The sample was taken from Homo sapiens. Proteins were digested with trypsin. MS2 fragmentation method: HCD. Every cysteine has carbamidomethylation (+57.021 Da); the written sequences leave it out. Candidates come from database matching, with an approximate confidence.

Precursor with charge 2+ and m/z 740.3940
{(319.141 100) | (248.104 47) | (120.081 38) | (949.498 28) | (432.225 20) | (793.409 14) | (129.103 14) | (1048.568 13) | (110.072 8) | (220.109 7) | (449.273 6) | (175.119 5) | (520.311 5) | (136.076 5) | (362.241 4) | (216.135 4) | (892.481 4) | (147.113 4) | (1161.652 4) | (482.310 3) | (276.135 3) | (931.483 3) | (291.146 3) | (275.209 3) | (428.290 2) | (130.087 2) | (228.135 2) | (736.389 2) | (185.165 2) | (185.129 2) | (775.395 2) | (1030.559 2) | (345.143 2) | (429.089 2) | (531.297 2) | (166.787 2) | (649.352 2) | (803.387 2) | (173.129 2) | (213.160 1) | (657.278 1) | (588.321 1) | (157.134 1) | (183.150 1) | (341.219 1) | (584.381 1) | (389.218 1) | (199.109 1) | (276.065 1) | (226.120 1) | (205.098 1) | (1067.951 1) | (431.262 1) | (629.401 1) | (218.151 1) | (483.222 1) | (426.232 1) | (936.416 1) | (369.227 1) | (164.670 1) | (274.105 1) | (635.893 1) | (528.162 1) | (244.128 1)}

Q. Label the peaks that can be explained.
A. 147.113: y_1 +K; 275.209: y_2 +K; 362.241: y_3 +S; 449.273: y_4 +S; 520.311: y_5 +A; 649.352: y_6 +E; 736.389: y_7 +S; 793.409: y_8 +G; 892.481: y_9 +V; 949.498: y_10 +G; 1048.568: y_11 +V; 1161.652: y_12 +L; 248.104: b_2 +[Carbamyl]-GF; 319.141: b_3 +A; 432.225: b_4 +L; 531.297: b_5 +V; 588.321: b_6 +G; 129.103: y_1-H2O; 130.087: y_1-NH3; 431.262: y_4-H2O; 775.395: y_8-H2O; 931.483: y_10-H2O; 1030.559: y_11-H2O; 220.109: a_2; 291.146: a_3; 157.134: int. AL-CO; 185.129: int. AL; 185.165: int. LV-CO; 213.160: int. LV; 216.135: int. SK; 226.120: int. VGS-H2O; 244.128: int. VGS; 274.105: int. GSE; 341.219: int. ALVG; 345.143: int. GSEA; 120.081: F immonium

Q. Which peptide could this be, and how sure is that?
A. [Carbamyl]-GFALVGVGSEASSKK
Estimated confidence: 99%

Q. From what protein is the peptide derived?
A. Cleavage and polyadenylation specificity factor subunit 6 (CPSF6, Q16630), residues 125 to 139.

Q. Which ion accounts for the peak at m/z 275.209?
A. The ion observed at m/z 275.209 is y_2. It represents the last 2 residues (KK), charge 1+.

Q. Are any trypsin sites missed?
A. After K14; 1 in total.